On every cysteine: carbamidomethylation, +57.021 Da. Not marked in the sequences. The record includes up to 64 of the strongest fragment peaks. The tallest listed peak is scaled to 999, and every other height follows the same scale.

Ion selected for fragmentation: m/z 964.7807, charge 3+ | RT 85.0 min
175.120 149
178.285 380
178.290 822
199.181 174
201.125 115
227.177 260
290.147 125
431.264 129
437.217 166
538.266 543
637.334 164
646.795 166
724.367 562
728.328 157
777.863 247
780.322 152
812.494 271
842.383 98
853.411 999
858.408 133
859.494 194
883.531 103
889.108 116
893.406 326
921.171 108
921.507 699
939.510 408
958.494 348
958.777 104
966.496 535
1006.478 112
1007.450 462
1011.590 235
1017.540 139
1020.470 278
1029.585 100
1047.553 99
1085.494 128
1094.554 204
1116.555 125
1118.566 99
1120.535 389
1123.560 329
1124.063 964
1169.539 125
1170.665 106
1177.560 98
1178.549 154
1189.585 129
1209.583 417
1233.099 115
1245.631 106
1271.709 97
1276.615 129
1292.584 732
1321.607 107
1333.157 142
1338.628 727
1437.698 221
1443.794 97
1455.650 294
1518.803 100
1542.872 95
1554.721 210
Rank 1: RYEDESLNLGDYVEDQIESVTFDR 0.99
Chemical formula: C124H186N32O48 | Calculated monoisotopic mass: 2891.3097 Da | Intensity explained: 53% | Backbone bonds with an ion: 18 of 23 | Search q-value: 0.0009 | Protein: Transcription termination/antitermination protein NusA (nusA, P0AFF8) | Measured neutral mass: 2891.320 Da | Specificity: one end was not made by the enzyme | Order not fixed by the main ion series: R1-S6
What each peak is:
y1 175.120
y2 290.147
y3 437.217
y4 538.266
y5 637.334
y6 724.367
y7 853.411
y8 966.496
y9 1094.554
y10 1209.583
y11 1338.628
y12 1437.698
b6 780.322
b7 893.406
b8 1007.450
b9 1120.535
b10 1177.560
b11 1292.584
b11++ 646.795
b12 1455.650
b12++ 728.328
b13 1554.721
b13++ 777.863
b14++ 842.383
b17++ 1020.470
y11-NH3 1321.607
b20-NH3++ 1169.539
precursor-H2O+++ 958.777
int(SL) 201.125

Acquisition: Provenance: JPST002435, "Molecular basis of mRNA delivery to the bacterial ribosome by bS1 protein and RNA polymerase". Sample organism: Escherichia coli. The sample: fraction: peptide SEC fraction 7. Cleavage enzyme: trypsin. MS/MS on Orbitrap Fusion Lumos, fragmentation by HCD.